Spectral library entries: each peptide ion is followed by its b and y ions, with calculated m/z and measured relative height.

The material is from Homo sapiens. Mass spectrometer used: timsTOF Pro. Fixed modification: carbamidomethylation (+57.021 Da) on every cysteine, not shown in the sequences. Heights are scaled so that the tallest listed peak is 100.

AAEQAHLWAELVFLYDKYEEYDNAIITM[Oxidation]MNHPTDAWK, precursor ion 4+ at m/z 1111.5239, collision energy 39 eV
608.279	58	b6
717.357	38	y6
730.837	93	y12^2+
968.458	40	y8
1107.522	100	b10
1319.674	42	b12

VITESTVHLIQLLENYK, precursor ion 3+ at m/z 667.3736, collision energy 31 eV
213.160	30	b2
424.219	23	y3
443.250	31	b4
553.262	25	y4
635.861	30	y10^2+
666.346	12	y5
779.430	37	y6
779.435	50	y13^2+
843.957	36	y14^2+
867.457	11	b8
894.481	100	y15^2+
907.488	27	y7
951.023	21	y16^2+
1020.572	28	y8
1221.684	20	b11
1270.715	9	y10

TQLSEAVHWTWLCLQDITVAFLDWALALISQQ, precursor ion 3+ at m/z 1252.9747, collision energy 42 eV
275.135	77	y2
362.167	55	y3
475.251	79	y4
588.335	29	y5
659.372	33	y6
726.867	43	b12^2+
772.456	43	y7
843.493	65	y8
927.454	24	b15^2+
1041.509	67	b17^2+
1092.033	100	b18^2+
1144.600	21	y10
1153.564	35	b10
1177.086	39	b20^2+
1250.620	45	b21^2+
1364.676	42	b23^2+
1475.789	18	y13
1675.905	47	y15

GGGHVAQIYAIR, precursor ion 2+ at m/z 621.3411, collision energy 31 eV
309.131	42	b4
359.240	65	y3
408.199	60	b5
479.236	25	b6
522.303	16	y4
607.295	19	b7
635.388	16	y5
720.379	6	b8
763.446	46	y6
834.483	100	y7
883.442	22	b9
933.552	65	y8
954.479	21	b10
1067.563	13	b11

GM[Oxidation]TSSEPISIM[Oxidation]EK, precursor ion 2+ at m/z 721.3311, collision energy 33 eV
393.144	100	b4
423.191	86	y3
536.275	70	y4
609.218	42	b6
623.307	19	y5
736.391	18	y6
819.355	51	b8
833.444	71	y7
962.486	99	y8
1049.518	53	y9
1136.550	73	y10
1237.598	24	y11

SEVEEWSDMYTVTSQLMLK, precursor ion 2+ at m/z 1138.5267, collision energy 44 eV
260.197	40	y2
316.150	49	b3
391.237	43	y3
445.193	49	b4
504.321	51	y4
574.235	100	b5
632.380	25	y5
719.412	25	y6
760.315	32	b6
820.460	35	y7
847.347	37	b7
962.374	13	b8
1093.414	27	b9

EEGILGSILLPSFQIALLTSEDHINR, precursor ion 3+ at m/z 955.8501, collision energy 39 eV
402.246	60	y3
429.198	100	b4
542.282	38	b5
599.304	36	b6
599.315	17	y10^2+
686.336	25	b7
755.405	25	y13^2+
799.420	23	b8
912.504	14	b9
920.981	24	y16^2+
971.454	32	y8
977.523	42	y17^2+
1025.588	35	b10
1034.065	21	y18^2+
1090.607	25	y19^2+
1162.634	58	y21^2+

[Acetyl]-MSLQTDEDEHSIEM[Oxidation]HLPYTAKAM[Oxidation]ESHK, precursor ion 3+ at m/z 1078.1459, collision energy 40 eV
718.308	55	b6
718.319	23	y6
847.350	54	b7
1193.544	52	y20^2+
1194.012	61	b20^2+
1258.059	26	b21^2+
1258.065	100	y21^2+

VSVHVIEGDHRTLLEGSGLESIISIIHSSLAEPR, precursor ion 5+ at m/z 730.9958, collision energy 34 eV
272.172	85	y2
423.235	73	b4
448.733	100	y8^2+
472.251	83	y4
522.303	91	b5
561.817	79	y10^2+
585.336	68	y5
605.333	92	y11^2+
615.323	74	b11^2+
635.388	50	b6
661.875	73	y12^2+
672.367	99	y6
718.417	98	y13^2+
759.400	65	y7
761.933	91	y14^2+
778.931	98	b14^2+
826.454	84	y15^2+
896.458	68	y8
936.479	91	b9
943.990	37	b18^2+
955.023	56	y18^2+
1000.532	73	b19^2+
1009.543	44	y9
1065.053	95	b20^2+
1108.569	88	b21^2+
1122.627	68	y10
1209.659	62	y11

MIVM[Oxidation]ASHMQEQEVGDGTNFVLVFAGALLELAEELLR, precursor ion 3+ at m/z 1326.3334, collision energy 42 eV
288.203	32	y2
401.287	90	y3
530.330	54	y4
659.372	100	y5
730.409	71	y6
843.493	32	y7
879.014	56	y16^2+
972.536	23	y8
1061.456	84	b19^2+
1085.620	30	y9
1110.990	37	b20^2+
1167.532	15	b21^2+
1198.704	43	y10
1217.066	56	b22^2+
1290.600	89	b23^2+
1326.763	54	y12
1354.630	33	b25^2+
1390.148	53	b26^2+
1397.800	38	y13
1567.753	68	b29^2+

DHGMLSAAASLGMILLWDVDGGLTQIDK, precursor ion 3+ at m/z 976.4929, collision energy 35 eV
262.140	29	y2
359.211	39	y6^2+
375.224	30	y3
441.155	40	b4
471.211	19	b10^2+
503.282	22	y4
554.239	40	b5
556.264	36	b12^2+
604.330	53	y5
621.784	37	b13^2+
641.271	27	b6
673.833	28	y12^2+
678.326	86	b14^2+
712.308	21	b7
717.414	40	y6
730.375	48	y13^2+
734.868	100	b15^2+
774.436	24	y7
783.345	20	b8
786.917	30	y14^2+
791.410	55	b16^2+
831.457	31	y8
843.459	28	y15^2+
854.383	25	b9
884.450	52	b17^2+
941.415	39	b10
941.963	24	b18^2+
946.484	48	y9
991.497	33	b19^2+
1045.552	32	y10
1049.011	22	b20^2+
1054.499	4	b11
1077.522	28	b21^2+
1106.032	19	b22^2+
1111.520	22	b12
1160.579	38	y11
1162.574	32	b23^2+
1213.098	15	b24^2+
1242.561	15	b13
1333.669	25	b26^2+
1346.659	23	y12
1355.645	12	b14
1391.183	28	b27^2+
1459.743	32	y13
1468.729	11	b15
1572.827	13	y14
1581.813	36	b16
1685.911	11	y15

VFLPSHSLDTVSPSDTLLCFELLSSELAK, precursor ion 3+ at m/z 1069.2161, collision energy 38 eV
331.234	51	y3
460.277	68	y4
547.309	74	y5
549.285	67	b10^2+
598.819	62	b11^2+
634.341	100	y6
642.335	88	b12^2+
648.829	49	y11^2+
705.371	39	y12^2+
747.425	54	y7
842.415	42	b16^2+
860.509	55	y8
881.488	57	b8
898.957	17	b17^2+
955.499	55	b18^2+
961.993	75	y17^2+
989.551	60	y9
996.515	36	b9
1005.509	6	y18^2+
1035.514	46	b19^2+
1105.567	99	y20^2+
1136.620	52	y10
1173.570	79	b21^2+
1196.631	39	b11
1283.663	50	b12
1296.650	21	y11
1331.668	33	y24^2+
1409.734	6	y12